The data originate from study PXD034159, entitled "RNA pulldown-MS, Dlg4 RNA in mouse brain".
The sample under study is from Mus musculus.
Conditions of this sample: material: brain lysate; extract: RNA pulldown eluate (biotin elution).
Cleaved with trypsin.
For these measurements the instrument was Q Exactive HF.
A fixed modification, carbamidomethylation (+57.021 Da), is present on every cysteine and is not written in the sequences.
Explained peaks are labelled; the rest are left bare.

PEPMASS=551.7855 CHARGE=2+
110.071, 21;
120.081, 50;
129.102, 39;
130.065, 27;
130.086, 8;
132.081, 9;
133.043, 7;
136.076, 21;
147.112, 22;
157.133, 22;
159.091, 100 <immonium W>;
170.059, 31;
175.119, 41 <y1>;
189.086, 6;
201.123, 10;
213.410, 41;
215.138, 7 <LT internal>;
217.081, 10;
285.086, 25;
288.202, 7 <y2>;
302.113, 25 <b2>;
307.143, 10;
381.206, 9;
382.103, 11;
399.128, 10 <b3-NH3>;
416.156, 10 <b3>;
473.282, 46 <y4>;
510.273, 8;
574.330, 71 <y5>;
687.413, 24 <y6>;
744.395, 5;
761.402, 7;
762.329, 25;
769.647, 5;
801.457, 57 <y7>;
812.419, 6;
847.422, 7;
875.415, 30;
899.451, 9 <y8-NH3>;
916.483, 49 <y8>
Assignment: WDNLTGQLR
Confidence: 99%
Mods: none; Backbone bonds with an ion: 7 of 8; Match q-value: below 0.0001; Protein: Dystonin (Dst, Q91ZU6); Position in protein: 4648-4656; Organism: Mus musculus; Stretches of unproven order: G6-Q7